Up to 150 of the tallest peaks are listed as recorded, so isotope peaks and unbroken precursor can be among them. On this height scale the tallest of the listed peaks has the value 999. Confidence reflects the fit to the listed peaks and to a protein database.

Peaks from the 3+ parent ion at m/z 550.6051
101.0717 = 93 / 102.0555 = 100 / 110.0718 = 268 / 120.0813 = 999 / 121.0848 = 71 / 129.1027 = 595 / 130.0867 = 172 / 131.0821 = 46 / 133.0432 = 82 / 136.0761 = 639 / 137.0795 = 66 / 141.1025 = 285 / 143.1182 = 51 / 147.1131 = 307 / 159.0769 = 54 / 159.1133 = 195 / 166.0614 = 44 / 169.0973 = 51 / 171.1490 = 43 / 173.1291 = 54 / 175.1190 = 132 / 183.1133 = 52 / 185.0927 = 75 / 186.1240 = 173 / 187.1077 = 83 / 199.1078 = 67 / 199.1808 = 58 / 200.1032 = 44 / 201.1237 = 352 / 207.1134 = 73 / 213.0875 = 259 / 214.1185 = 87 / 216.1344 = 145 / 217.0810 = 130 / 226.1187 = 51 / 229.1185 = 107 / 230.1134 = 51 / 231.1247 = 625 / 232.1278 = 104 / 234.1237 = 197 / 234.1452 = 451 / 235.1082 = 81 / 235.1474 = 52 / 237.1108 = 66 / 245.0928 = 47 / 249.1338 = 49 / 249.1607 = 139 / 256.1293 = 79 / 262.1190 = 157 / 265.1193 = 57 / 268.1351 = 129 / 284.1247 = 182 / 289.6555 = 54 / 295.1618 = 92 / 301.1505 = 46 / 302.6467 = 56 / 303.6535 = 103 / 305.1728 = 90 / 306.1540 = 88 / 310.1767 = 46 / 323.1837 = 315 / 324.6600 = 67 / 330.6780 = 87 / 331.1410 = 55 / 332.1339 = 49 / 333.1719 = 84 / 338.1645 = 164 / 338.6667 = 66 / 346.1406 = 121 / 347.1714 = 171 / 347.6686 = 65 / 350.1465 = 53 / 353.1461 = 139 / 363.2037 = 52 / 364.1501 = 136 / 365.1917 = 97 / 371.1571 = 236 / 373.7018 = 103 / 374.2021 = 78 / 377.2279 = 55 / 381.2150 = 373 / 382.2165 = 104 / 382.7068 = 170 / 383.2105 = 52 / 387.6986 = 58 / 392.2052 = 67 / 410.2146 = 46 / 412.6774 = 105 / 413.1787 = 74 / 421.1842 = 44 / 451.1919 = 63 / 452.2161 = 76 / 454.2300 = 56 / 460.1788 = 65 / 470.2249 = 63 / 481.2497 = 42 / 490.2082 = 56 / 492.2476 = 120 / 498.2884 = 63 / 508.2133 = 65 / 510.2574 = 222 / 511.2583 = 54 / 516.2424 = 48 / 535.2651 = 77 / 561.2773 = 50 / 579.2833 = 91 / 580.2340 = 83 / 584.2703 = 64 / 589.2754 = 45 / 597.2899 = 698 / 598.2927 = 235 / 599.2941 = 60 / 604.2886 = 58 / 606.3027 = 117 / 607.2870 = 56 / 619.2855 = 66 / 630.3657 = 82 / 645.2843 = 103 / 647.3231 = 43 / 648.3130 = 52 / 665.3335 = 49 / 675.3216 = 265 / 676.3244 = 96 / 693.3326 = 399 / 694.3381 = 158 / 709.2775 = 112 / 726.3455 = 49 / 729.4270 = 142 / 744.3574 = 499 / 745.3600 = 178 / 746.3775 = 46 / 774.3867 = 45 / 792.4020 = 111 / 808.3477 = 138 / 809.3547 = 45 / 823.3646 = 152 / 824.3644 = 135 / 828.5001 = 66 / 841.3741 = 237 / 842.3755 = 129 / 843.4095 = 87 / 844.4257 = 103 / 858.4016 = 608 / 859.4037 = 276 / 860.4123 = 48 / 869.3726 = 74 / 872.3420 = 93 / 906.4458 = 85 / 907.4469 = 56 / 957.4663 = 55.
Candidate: [+57.0215]-KHPDASVNFSEFSK (confidence 90%)
Modified residues: carbamidomethylation on the N-terminus; Molecular formula: C73H108N20O24; Matched intensity: 63%; Protein match: High mobility group protein B1 (HMGB1, P09429); Taxon: Homo sapiens; Order not fixed by the main ion series: P3-D4
Marked peaks: 102.0555: immonium E | 110.0718: immonium H | 120.0813: immonium F | 121.0848: immonium F isotope | 129.1027: y(1)-H2O | 130.0867: y(1)-NH3 | 131.0821: int(AS-CO) | 147.1131: y(1) | 159.0769: int(AS) | 159.1133: int(SV-CO) | 169.0973: int(SV-H2O) | 185.0927: int(PD-CO) | 186.1240: b(1) | 187.1077: int(SV) | 207.1134: int(FS-CO) | 213.0875: int(PD) | 214.1185: int(VN) | 216.1344: y(2)-H2O | 217.0810: int(SE) | 234.1237: int(NF-CO) | 234.1452: y(2) | 235.1082: int(FS) | 235.1474: y(2) isotope | 262.1190: int(NF) | 268.1351: b(4)(2+) | 284.1247: int(PDA) | 301.1505: int(SVN) | 303.6535: b(5)(2+) | 305.1728: b(2)-H2O | 306.1540: b(2)-NH3 | 323.1837: b(2) | 338.1645: b(6)-H2O(2+) | 338.6667: b(6)-H2O(2+) isotope | 346.1406: int(FSE-H2O) | 347.1714: b(6)(2+) | 350.1465: int(HPD) | 363.2037: y(3)-H2O | 364.1501: int(FSE) | 371.1571: int(PDAS) | 381.2150: y(3) | 382.2165: y(3) isotope | 387.6986: b(7)-H2O(2+) | 421.1842: int(HPDA) | 470.2249: int(PDASV) | 492.2476: y(4)-H2O | 510.2574: y(4) | 511.2583: y(4) isotope | 535.2651: b(4) | 579.2833: y(5)-H2O | 584.2703: int(PDASVN) | 589.2754: b(5)-NH3 | 597.2899: y(5) | 598.2927: y(5) isotope | 599.2941: y(5) 2nd isotope | 606.3027: b(5) | 665.3335: a(6) | 675.3216: b(6)-H2O | 676.3244: b(6)-H2O isotope | 693.3326: b(6) | 694.3381: b(6) isotope | 726.3455: y(6)-H2O | 744.3574: y(6) | 745.3600: y(6) isotope | 774.3867: b(7)-H2O | 792.4020: b(7) | 841.3741: y(7)-NH3 | 842.3755: y(7)-NH3 isotope | 858.4016: y(7) | 859.4037: y(7) isotope | 860.4123: y(7) 2nd isotope | 906.4458: b(8) | 907.4469: b(8) isotope | 957.4663: y(8)

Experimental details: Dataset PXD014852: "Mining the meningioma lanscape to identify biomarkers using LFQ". Sampled organism(s): Homo sapiens. Conditions of this sample: material: brain tumor tissue; clinical group: meningioma. Enzyme: trypsin. Instrument: Q Exactive; fragmentation: HCD.